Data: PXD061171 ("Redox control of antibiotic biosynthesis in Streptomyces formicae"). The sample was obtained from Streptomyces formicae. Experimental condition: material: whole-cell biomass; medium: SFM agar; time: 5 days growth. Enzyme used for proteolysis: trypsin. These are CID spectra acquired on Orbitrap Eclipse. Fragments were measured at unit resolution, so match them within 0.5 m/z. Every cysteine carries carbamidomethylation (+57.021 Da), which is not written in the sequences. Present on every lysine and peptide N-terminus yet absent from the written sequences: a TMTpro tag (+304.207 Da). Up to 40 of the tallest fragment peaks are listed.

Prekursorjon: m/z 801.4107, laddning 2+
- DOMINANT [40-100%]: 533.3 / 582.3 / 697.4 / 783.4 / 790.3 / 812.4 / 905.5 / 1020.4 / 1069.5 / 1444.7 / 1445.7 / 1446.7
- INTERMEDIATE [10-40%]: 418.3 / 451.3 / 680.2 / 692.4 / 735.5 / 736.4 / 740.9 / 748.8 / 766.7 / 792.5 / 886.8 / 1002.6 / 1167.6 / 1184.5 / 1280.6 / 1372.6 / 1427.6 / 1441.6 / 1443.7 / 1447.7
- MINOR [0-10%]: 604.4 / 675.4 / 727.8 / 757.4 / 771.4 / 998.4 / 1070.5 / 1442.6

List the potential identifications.
1) LDAADDDFLFR (99%)

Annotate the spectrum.
* 582.3 = y4
* 697.4 = y5
* 812.4 = y6
* 998.4 = y8
* 1069.5 = y9
* 1184.5 = y10
* 418.3 = b1
* 533.3 = b2
* 604.4 = b3
* 675.4 = b4
* 790.3 = b5
* 905.5 = b6
* 1020.4 = b7
* 1167.6 = b8
* 1280.6 = b9
* 1427.6 = b10
* 1002.6 = b7-H2O
* 792.5 = p-H2O 2+
* 1070.5 = y9 isotope

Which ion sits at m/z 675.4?
Peak at m/z 675.4, assigned b4: the first 4 residues (LDAA), charge 1+.